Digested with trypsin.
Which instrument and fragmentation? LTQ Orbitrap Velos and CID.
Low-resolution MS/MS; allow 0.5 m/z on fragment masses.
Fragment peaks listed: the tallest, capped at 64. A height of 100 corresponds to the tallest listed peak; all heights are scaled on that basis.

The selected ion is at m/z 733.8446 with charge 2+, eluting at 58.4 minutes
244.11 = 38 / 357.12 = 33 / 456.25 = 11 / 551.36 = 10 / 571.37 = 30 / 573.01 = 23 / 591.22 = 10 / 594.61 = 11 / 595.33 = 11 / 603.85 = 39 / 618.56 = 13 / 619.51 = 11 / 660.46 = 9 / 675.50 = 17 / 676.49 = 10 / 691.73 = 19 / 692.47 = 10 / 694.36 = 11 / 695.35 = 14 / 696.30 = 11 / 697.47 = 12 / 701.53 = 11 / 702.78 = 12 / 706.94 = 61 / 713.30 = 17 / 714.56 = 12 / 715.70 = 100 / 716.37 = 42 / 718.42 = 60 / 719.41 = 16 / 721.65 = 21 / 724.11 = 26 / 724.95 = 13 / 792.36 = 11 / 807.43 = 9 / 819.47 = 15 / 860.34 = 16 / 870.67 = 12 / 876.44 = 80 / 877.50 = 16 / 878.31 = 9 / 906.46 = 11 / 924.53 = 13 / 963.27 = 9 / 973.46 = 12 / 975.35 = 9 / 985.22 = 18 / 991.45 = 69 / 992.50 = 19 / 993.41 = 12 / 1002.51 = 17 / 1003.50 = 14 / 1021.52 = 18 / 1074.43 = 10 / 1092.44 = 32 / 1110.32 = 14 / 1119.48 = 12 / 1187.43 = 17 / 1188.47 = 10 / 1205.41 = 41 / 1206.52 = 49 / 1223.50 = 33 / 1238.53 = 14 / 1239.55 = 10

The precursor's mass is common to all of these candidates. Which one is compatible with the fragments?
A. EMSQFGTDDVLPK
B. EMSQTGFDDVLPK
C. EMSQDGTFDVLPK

C fits best. The matched b and y ions number 10 for A, 10 for B and 14 for C.

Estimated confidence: firm, 99%
Fragment assignments: 244.11 [y2] | 357.12 [y3] | 456.25 [y4] | 571.37 [y5] | 591.22 [b5] | 603.85 [y11(2+)] | 718.42 [y6] | 719.41 [y6 M+1] | 819.47 [y7] | 876.44 [y8] | 877.50 [y8 M+1] | 973.46 [y9-H2O] | 991.45 [y9] | 992.50 [y9 M+1] | 1092.44 [b10-H2O] | 1110.32 [b10] | 1119.48 [y10] | 1205.41 [b11-H2O] | 1206.52 [y11] | 1223.50 [b11]